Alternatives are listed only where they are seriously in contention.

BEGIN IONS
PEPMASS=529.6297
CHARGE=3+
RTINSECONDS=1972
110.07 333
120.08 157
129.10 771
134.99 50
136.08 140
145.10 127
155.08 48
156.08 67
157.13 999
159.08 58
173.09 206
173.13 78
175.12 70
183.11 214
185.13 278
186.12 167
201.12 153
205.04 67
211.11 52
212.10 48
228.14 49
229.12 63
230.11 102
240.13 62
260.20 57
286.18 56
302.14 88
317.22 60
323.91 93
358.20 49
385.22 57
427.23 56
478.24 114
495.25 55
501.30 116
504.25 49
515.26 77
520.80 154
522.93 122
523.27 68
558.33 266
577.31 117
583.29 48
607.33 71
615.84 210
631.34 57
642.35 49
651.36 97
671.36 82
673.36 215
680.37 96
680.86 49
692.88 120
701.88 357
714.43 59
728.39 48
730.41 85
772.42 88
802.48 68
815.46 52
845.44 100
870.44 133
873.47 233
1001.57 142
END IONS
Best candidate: AITATQKTVDGPSGKL
Confidence: 99%
Next best: n/a
PTMs: none; Theoretical neutral mass: 1585.8675 Da; Bond coverage: 12 of 15; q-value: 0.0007; Species: Homo sapiens; Observed mass: 1585.867 Da; Order taken from the database: A1-I2, T5-Q6, P12-S13
Fragment assignments:
y2	260.20
y3	317.22
y5	501.30
y6	558.33
y7	673.36
y8	772.42
y9	873.47
y10	1001.57
y12^2+	615.84
y13^2+	651.36
y14^2+	701.88
b2	185.13
b3	286.18
b8	815.46
b15^2+	728.39
y13-H2O^2+	642.35
y14-H2O^2+	692.88
a2	157.13
TA-CO internal	145.10
GP internal	155.08
TA internal	173.09
TV-CO internal	173.13
TV-H2O internal	183.11
GK internal	186.12
TV internal	201.12
TQ-H2O internal	212.10
TQ internal	230.11

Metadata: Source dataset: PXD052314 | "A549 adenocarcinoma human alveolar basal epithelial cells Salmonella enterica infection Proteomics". Species listed for the study: Escherichia coli and Homo sapiens. The sample: strain: A549; material: cells. No digest: the peptides were measured without adding a protease. The peptide ions were fragmented by HCD; the mass spectrometer was Orbitrap Exploris 480.